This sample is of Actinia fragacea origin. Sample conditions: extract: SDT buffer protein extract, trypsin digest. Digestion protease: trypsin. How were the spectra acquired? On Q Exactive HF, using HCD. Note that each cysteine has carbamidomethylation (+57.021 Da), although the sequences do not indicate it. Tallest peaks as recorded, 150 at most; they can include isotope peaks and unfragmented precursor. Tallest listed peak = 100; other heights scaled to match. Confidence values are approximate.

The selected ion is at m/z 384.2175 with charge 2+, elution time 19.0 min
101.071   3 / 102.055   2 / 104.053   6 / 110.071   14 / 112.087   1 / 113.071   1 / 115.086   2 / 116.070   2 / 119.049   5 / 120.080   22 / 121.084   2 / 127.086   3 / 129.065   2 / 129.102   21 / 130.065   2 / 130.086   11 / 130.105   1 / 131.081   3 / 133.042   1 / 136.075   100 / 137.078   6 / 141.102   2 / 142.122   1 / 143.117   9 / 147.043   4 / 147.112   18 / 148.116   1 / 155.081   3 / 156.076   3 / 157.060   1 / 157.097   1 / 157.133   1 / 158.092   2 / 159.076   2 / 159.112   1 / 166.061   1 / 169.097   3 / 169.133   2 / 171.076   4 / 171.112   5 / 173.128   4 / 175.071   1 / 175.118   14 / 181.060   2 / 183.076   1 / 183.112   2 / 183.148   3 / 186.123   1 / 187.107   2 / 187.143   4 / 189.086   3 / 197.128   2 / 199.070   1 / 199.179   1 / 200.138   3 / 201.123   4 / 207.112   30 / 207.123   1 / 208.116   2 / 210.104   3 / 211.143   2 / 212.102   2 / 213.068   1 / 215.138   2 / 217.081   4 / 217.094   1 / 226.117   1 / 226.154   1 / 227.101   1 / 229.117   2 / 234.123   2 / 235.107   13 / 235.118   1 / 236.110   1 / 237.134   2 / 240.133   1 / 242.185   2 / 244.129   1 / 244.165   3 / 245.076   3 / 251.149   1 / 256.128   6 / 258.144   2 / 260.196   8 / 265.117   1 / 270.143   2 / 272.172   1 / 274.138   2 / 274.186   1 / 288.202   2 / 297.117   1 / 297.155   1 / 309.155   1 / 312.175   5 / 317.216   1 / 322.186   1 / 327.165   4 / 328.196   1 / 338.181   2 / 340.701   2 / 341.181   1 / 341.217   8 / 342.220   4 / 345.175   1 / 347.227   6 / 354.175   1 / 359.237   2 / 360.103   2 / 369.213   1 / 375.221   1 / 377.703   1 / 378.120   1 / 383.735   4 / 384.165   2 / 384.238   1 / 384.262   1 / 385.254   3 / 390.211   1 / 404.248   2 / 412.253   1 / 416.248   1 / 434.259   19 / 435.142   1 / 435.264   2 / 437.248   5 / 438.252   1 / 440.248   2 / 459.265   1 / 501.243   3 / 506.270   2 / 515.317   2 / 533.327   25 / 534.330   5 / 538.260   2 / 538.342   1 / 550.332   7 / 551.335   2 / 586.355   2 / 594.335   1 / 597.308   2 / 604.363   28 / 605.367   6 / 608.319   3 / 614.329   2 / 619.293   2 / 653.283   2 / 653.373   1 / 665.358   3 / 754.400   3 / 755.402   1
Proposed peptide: YAVSSLK (prob. 99%)
Formula: C35H58N8O11; Theoretical neutral mass: 766.4225 Da; Source protein: Dolichyl-diphosphooligosaccharide--protein glycosyltransferase subunit 2 (LOC116290094, A0A6P8HJS3); Protein positions: 126-132; Cleavage: one end was not made by the enzyme; Stretches of unproven order: none
Matched peaks: [(147.112, "y1 +K"), (260.196, "y2 +L"), (347.227, "y3 +S"), (434.259, "y4 +S"), (533.327, "y5 +V"), (604.363, "y6 +A"), (235.107, "b2 +YA"), (129.102, "y1-H2O"), (130.086, "y1-NH3"), (242.185, "y2-H2O"), (416.248, "y4-H2O"), (515.317, "y5-H2O"), (586.355, "y6-H2O"), (217.094, "b2-H2O"), (207.112, "a2"), (143.117, "int. AV-CO"), (157.060, "int. SS-H2O"), (159.112, "int. VS-CO"), (169.097, "int. VS-H2O"), (171.112, "int. AV"), (173.128, "int. SL-CO"), (175.071, "int. SS"), (183.112, "int. SL-H2O"), (187.107, "int. VS"), (201.123, "int. SL"), (240.133, "int. AVS-H2O"), (256.128, "int. VSS-H2O"), (258.144, "int. AVS"), (274.138, "int. VSS"), (345.175, "int. AVSS"), (136.075, "immonium Y"), (130.105, "y1-H2O+i"), (137.078, "immonium Y+i"), (148.116, "y1+i"), (208.116, "a2+i"), (236.110, "b2+i"), (435.264, "y4+i"), (534.330, "y5+i"), (605.367, "y6+i")]